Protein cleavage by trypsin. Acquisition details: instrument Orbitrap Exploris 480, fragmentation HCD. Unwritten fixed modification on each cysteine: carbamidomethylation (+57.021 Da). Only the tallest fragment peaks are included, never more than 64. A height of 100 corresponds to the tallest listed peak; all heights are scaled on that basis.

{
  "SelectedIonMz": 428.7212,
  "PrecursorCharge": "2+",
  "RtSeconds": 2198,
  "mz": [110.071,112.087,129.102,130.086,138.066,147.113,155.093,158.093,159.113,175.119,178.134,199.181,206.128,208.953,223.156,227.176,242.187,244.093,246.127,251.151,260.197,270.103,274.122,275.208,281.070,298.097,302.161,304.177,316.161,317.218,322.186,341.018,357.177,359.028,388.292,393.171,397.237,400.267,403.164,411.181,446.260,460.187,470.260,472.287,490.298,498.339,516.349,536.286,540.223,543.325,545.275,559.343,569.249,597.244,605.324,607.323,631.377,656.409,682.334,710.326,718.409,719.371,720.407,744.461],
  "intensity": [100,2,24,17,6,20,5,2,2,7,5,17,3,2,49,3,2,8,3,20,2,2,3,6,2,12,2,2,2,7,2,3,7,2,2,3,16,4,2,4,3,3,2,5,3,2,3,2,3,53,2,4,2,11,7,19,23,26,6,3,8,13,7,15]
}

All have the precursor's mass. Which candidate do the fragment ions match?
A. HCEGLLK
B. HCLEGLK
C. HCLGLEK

B (HCLEGLK). Counting the matched b and y ions gives 7 for A, 11 for B and 7 for C.

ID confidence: very strong, 99%
Ions assigned: y_1 (147.113) | y_2 (260.197) | y_3 (317.218) | y_4 (446.260) | y_5 (559.343) | y_6 (719.371) | b_2 (298.097) | b_3 (411.181) | b_4 (540.223) | b_5 (597.244) | b_6 (710.326) | y_1-18 (129.102) | y_1-17 (130.086) | y_2-18 (242.187) | b_3-18 (393.171) | a_2 (270.103) | a_5 (569.249) | a_6 (682.334) | internal CLE (403.164) | internal CLEG (460.187) | imm. H (110.071)
Probable co-eluting peptide: HIALTM[Oxidation]R, 2+, precursor 429.24. Ions: y_1 (175.119) | b_2 (251.151) | b_3 (322.186) | y_4 (536.286) | y_5 (607.323) | y_6 (720.407)